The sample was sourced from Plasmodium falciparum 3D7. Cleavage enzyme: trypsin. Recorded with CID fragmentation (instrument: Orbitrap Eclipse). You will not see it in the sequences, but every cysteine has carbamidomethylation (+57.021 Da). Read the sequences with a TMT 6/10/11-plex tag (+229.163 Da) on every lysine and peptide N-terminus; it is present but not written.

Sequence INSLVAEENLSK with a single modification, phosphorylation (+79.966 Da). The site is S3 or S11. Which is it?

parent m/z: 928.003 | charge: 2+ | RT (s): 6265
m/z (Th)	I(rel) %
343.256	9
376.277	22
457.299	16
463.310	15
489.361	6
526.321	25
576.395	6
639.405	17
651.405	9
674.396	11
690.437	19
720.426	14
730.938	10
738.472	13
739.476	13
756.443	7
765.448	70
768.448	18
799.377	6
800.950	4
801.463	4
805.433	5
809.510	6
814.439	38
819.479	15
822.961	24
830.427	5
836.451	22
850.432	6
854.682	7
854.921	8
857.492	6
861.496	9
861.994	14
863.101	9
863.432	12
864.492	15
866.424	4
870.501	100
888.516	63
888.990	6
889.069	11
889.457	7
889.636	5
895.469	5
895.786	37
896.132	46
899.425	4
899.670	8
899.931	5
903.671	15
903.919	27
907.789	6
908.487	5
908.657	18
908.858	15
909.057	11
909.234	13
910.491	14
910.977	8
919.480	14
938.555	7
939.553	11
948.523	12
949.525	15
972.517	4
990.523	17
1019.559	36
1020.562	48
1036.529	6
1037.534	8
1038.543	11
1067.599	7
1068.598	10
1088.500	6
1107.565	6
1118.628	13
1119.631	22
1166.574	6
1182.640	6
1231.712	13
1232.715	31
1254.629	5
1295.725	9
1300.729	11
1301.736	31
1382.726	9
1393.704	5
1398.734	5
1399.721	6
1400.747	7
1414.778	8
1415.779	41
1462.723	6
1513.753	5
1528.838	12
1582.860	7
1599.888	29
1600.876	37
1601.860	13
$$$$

It is S3, and not S11, that fits y4 at 690.437, b5 at 836.451 and y7 at 1019.559. INS(+79.97)LVAEENLSK, with S3 as the site.

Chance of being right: 0.99
What each peak is: 343.26 [b1]; 376.28 [y1]; 457.30 [b2]; 463.31 [y2]; 526.32 [b3-H3PO4]; 576.40 [y3]; 639.41 [b4-H3PO4]; 690.44 [y4]; 738.47 [b5-H3PO4]; 801.46 [y5-H2O]; 809.51 [b6-H3PO4]; 819.48 [y5]; 836.45 [b5]; 938.56 [b7-H3PO4]; 948.52 [y6]; 1019.56 [y7]; 1036.53 [b7]; 1037.53 [b7+i]; 1067.60 [b8-H3PO4]; 1118.63 [y8]; 1231.71 [y9]; 1300.73 [y10-H3PO4]; 1414.78 [y11-H3PO4]